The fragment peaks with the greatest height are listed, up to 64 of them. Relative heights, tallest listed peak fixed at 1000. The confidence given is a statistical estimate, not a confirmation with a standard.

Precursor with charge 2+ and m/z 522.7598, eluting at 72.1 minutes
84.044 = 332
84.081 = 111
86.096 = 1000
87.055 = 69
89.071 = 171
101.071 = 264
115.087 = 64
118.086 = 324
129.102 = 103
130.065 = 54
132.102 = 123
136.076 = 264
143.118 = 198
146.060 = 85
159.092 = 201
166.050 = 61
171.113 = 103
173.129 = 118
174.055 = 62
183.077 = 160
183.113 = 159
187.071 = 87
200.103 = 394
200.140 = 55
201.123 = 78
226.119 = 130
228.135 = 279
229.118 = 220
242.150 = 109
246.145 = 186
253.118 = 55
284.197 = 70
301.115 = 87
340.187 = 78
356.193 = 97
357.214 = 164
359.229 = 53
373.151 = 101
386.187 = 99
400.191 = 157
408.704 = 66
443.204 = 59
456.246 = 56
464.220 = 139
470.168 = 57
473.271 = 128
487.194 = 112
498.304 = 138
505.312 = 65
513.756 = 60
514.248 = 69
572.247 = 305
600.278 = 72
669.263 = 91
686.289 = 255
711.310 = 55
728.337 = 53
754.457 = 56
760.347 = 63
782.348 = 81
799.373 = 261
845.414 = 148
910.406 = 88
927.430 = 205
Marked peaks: 118.086 is y1; 246.145 is y2; 359.229 is y3; 473.271 is y4; 845.414 is y7; 200.103 is b2; 443.204 is b4; 572.247 is b5; 686.289 is b6; 799.373 is b7; 927.430 is b8; 228.135 is y2-H2O; 229.118 is y2-NH3; 456.246 is y4-NH3; 183.077 is b2-NH3; 669.263 is b6-NH3; 782.348 is b7-NH3; 910.406 is b8-NH3; 513.756 is prec-H2O++; 514.248 is prec-NH3++; 187.071 is internal GE; 242.150 is internal LQ; 301.115 is internal GEN; 356.193 is internal NLQ; 373.151 is internal WGE; 487.194 is internal WGEN; 84.044 is E-H2O immonium; 86.096 is L/I immonium; 87.055 is N immonium; 101.071 is Q immonium; 159.092 is W immonium
Interpretation: AQWGENLQV
Confidence: confident
Modified residues: none | Chemical formula: C46H69N13O15 | Calculated mass: 1043.5036 Da | Precursor mass error: +1.4 ppm | Backbone bonds with an ion: 6 of 8 | From protein: Microtubule-associated protein 1A (MAP1A, P78559) | Species: Homo sapiens | Stretches of unproven order: A1-Q2, W3-G4

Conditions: Sample origin: Homo sapiens. Recorded for this sample: run type: fraction series; strain: SK-N-MC expressing HLA-A*02:01; material: cells; health: Ewing sarcoma; treatment: interferon gamma; dose: 100 IU/mL; time: 24 h; extract: HLA class I peptides (bb7.2 immunoprecipitation); fraction: 9. Note that the peptides were measured with no protease digestion. Fragment spectra were generated by HCD and measured on Orbitrap Fusion.